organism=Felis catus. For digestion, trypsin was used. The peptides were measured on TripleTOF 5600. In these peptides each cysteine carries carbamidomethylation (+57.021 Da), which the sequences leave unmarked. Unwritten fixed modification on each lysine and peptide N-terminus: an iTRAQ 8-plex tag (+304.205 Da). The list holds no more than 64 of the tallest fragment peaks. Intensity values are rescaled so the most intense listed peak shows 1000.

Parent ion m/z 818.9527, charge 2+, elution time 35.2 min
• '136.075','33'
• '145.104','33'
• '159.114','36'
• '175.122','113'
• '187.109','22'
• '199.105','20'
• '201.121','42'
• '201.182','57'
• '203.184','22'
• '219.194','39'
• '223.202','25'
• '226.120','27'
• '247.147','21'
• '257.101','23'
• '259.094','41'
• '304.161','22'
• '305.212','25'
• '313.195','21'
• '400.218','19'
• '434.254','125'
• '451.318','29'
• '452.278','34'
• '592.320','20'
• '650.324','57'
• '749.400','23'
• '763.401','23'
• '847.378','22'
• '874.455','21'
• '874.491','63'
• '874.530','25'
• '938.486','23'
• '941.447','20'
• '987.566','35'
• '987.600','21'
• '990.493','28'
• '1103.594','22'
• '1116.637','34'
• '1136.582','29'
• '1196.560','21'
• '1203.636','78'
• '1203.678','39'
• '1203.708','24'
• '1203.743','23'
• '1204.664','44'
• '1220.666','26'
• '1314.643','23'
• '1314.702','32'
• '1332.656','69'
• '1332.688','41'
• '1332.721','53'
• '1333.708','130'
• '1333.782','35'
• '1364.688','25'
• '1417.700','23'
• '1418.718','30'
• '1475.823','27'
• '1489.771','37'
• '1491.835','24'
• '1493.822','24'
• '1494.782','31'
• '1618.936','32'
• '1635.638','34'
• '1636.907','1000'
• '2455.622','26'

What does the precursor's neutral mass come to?
Subtract 1.00728 from the m/z and multiply the result by 2: 1635.891 Da.

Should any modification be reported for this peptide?
No, none to report.

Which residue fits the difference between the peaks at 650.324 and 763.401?
The residue matching the gap of 113.077 is leucine or isoleucine (L/I), residue mass 113.084.

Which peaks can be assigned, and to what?
1636.907 p; 434.254 b1; 175.122 y1; 874.491 y8; 650.324 b3; 1203.678 y11; 1116.637 y10; 990.493 b7-H2O; 1220.666 b9; 305.212 tag ion; 763.401 b4; 1103.594 b8-H2O; 304.161 y2; 987.600 y9; 400.218 y3-NH3

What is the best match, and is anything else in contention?
ESEIASSLVLER
ID confidence: 99%

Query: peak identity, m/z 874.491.
The m/z 874.491 peak is y8, meaning the last 8 residues (ASSLVLER), charge 1+.

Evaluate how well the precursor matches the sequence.
By calculation the m/z is 818.9566, which means an error of -4.7 ppm.

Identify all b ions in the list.
b1, b3, b4 and b9.

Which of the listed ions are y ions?
y1, y2, y8, y9, y10 and y11.